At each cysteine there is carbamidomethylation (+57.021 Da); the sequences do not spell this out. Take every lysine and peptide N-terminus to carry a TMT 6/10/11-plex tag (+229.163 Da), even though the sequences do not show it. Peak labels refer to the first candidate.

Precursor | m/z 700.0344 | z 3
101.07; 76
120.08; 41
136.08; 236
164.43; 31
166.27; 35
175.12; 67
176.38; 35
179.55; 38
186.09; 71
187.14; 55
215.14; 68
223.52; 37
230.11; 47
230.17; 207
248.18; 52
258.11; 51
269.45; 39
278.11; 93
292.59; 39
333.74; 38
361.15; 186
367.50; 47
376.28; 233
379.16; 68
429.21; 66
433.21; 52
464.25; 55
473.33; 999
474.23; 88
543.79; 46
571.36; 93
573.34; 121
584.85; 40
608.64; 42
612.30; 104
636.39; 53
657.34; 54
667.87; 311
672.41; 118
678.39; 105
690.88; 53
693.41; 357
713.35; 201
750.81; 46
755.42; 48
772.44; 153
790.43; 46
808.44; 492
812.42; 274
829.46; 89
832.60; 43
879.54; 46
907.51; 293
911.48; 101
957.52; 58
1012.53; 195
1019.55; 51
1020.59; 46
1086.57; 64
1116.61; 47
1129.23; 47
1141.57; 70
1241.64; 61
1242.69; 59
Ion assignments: y1 = 175.12; y5 = 612.30; y6 = 713.35; y7 = 812.42; y8 = 911.48; y9 = 1012.53; y10 = 1141.57; b3 = 573.34; b5 = 772.44; b6 = 829.46; b7 = 957.52; b8 = 1086.57; b5-17 = 755.42; imm Q = 101.07; cleaved tag = 230.17
ID: ELTQAGQETVVTGWGHR
Posterior probability: 99%
Mods: only the fixed ones
Calculated monoisotopic mass: 2097.0806 Da
Mass error: +0.4 ppm
Intensity explained: 25%
Cleavages seen: 10 of 16
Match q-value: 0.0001
From protein: Vitamin K-dependent protein C (PROC, Q28412)
Protein's organism: Felis catus
Observed mass: 2097.081 Da

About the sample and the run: Biological source: Felis catus. Experimental condition: material: kidney cortex. Enzyme used for proteolysis: trypsin. Measured on Orbitrap Fusion Lumos.